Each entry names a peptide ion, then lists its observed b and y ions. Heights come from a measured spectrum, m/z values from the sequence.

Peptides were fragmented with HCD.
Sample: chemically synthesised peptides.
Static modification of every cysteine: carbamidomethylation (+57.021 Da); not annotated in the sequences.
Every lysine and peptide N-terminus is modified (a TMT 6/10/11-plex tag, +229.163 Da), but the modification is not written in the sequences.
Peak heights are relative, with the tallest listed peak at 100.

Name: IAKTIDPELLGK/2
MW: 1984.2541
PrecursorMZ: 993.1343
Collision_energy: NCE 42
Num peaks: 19
343.254 43 b1+
376.276 34 y1+
414.291 34 b2+
433.297 70 y2+
546.381 32 y3+
550.858 37 b6++
659.465 23 y4+
663.905 11 b8++
771.549 44 b3+
788.508 5 y5+
872.597 28 b4+
885.561 100 y6+
985.681 12 b5+
1000.588 8 y7+
1100.708 83 b6+
1113.672 2 y8+
1214.719 3 y9+
1326.803 7 b8+
1439.887 3 b9+

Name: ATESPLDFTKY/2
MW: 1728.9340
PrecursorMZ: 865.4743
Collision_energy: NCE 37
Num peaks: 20
301.207 40 b1+
402.255 29 b2+
531.298 78 b3+
539.339 37 y2+
600.329 9 y8++
618.330 63 b4+
640.387 31 y3+
715.382 3 b5+
774.937 19 b10++
787.455 83 y4+
828.466 16 b6+
902.482 29 y5+
943.493 100 b7+
1015.566 7 y6+
1090.562 18 b8+
1112.619 51 y7+
1191.609 12 b9+
1199.651 30 y8+
1328.694 9 y9+
1429.741 15 y10+

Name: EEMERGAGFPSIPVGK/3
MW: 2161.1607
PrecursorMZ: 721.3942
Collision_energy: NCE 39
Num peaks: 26
315.213 15 y4++
359.213 11 b1+
376.276 23 y1+
433.297 66 y2+
452.723 5 b5++
481.234 2 b6++
488.255 9 b2+
516.753 1 b7++
532.366 25 y3+
545.263 6 b8++
618.798 8 b9++
619.296 16 b3+
629.418 100 y4+
667.324 6 b10++
707.922 1 y12++
710.840 25 b11++
742.502 4 y5+
748.339 5 b4+
767.382 7 b12++
829.534 1 y6+
902.485 2 y15++
904.440 2 b5+
926.587 5 y7+
1236.588 3 b9+
1420.673 3 b11+
1533.757 1 b12+

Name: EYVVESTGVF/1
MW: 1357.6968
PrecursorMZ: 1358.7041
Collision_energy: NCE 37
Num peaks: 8
359.213 54 b1+
522.276 100 b2+
621.345 86 b3+
720.413 38 b4+
849.456 31 b5+
936.488 11 b6+
1037.535 2 b7+
1094.557 5 b8+